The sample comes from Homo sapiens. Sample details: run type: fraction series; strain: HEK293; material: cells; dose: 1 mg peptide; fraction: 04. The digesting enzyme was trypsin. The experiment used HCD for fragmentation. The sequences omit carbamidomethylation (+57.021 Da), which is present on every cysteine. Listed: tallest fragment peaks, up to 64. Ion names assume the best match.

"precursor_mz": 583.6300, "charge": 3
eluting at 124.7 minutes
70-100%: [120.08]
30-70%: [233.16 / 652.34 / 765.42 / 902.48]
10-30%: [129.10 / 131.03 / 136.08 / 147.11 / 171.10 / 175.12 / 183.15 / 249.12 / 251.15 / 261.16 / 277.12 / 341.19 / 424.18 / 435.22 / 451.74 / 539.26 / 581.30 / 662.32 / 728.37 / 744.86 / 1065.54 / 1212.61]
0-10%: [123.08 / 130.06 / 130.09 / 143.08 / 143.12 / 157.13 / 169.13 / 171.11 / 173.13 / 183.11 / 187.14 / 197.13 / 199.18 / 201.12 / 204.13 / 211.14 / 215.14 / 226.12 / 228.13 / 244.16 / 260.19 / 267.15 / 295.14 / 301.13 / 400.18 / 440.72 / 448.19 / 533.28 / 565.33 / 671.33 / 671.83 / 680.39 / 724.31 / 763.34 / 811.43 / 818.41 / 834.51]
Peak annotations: 175.12 y1 +R, 539.26 y4 +NYS, 652.34 y5 +L, 765.42 y6 +L, 902.48 y7 +H, 451.74 y7++, 1065.54 y8 +Y, 533.28 y8++, 1212.61 y9 +F, 671.33 y10++ +E, 744.86 y11++ +F, 818.41 y12++ +F, 261.16 b2 +LF, 662.32 y10-H2O++, 233.16 a2, 228.13 int LN, 249.12 int FE-CO, 251.15 int HL, 267.15 int FF-CO, 277.12 int FE, 295.14 int FF, 301.13 int YH, 424.18 int FFE, 448.19 int FYH, 120.08 immonium F, 136.08 immonium Y
Top hit: LFFEFYHLLNYSR
Match confidence: secure, 99%
Modifications: none | Bond coverage: 10 of 12 | Measured neutral mass: 1747.868 Da